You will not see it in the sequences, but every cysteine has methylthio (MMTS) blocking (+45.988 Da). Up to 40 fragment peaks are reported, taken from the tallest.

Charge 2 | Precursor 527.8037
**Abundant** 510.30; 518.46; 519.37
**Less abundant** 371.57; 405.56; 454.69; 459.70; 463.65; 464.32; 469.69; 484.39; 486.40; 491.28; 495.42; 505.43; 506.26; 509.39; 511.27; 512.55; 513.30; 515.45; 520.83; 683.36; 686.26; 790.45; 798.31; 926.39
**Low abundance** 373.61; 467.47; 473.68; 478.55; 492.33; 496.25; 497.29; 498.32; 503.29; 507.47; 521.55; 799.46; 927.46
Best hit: KKDHSVGVGK, very high
Modifications: none; Precursor error: -0.2 ppm; Bond coverage: 4 of 9; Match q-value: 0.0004; Species: Bemisia tabaci
Identified fragments: p-18^2+ 518.46, y9^2+ 463.65, b4 509.39, y7 683.36, y8 798.31, y9 926.39, b4-18 491.28, y9 isotope 927.46

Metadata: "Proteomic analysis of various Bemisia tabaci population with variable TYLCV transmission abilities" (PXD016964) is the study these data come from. The specimen is from Bemisia tabaci. Sample details: material: whole adult insects; medium: cotton seedlings. Digestion: trypsin. Acquisition instrument: LTQ Orbitrap Velos. Fragment tolerance: 0.5 m/z.